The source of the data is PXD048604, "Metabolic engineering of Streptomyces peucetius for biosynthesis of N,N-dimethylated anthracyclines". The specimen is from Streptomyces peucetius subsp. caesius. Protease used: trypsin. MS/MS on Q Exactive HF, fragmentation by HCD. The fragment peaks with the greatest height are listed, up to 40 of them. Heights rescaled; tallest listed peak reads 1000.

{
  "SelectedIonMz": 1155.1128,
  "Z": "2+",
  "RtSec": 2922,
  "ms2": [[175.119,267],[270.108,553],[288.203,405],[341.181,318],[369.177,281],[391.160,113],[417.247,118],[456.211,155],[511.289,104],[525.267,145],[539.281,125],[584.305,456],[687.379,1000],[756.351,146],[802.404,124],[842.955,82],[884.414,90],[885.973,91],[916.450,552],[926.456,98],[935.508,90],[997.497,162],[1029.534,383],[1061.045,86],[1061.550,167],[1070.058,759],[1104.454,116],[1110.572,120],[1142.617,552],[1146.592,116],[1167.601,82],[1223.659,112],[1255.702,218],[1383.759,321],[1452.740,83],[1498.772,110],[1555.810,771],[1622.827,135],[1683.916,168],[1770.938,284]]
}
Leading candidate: GLPGDVSKGDQILINDGNVELR (99%)
Molecular formula: C98H165N29O35; Calculated mass: 2308.2023 Da; Precursor mass error: +3.8 ppm; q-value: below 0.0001
Peak identities: 175.119 y1+ +R; 288.203 y2+ +L; 417.247 y3+ +E; 687.379 y6+ +GNV; 802.404 y7+ +D; 916.450 y8+ +N; 1029.534 y9+ +I; 1142.617 y10+ +L; 1255.702 y11+ +I; 1383.759 y12+ +Q; 1555.810 y14+ +GD; 1683.916 y15+ +K; 1770.938 y16+ +S; 885.973 y16++; 935.508 y17++ +V; 1070.058 y20++ +PGD; 539.281 b6+; 926.456 b10+; 1167.601 b12+ +QI; 584.305 b12++; 1622.827 b16+; 1061.045 y20-H2O++; 1061.550 y20-NH3++; 511.289 a6+; 1146.592 precursor-NH3++; 270.108 PGD internal; 369.177 PGDV internal; 456.211 PGDVS internal